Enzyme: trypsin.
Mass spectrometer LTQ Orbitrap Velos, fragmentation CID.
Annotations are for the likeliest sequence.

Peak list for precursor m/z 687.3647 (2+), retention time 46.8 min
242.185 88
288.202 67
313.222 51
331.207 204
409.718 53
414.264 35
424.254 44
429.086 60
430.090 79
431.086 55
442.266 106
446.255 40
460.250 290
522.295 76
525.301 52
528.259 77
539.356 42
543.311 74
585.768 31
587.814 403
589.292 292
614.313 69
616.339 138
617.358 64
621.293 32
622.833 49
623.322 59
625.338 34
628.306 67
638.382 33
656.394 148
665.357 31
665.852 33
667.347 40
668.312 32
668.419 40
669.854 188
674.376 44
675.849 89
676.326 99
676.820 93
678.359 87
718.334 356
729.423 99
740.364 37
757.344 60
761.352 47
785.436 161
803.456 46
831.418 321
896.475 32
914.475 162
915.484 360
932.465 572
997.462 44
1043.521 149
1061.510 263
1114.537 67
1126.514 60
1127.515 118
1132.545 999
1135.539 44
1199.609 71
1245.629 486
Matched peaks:
* 331.207 = y3
* 460.250 = y4
* 589.292 = y5
* 718.334 = y6
* 831.418 = y7
* 932.465 = y8
* 1061.510 = y9
* 1132.545 = y10
* 1245.629 = y11
* 623.322 = y11^2+
* 242.185 = b2
* 313.222 = b3
* 442.266 = b4
* 543.311 = b5
* 656.394 = b6
* 785.436 = b7
* 914.475 = b8
* 1043.521 = b9
* 1199.609 = b11
* 1114.537 = y10-18
* 614.313 = y11-18^2+
* 424.254 = b4-18
* 525.301 = b5-18
* 638.382 = b6-18
* 896.475 = b8-18
* 678.359 = parent-18^2+
Peptide: KIAETLEQ(deam)EGVR, high
Modifications: deamidation on Q8
Chemical formula: C58H100N16O22
Precursor mass error: -3.6 ppm
Matched intensity: 64%
Cleavages seen: 10 of 11
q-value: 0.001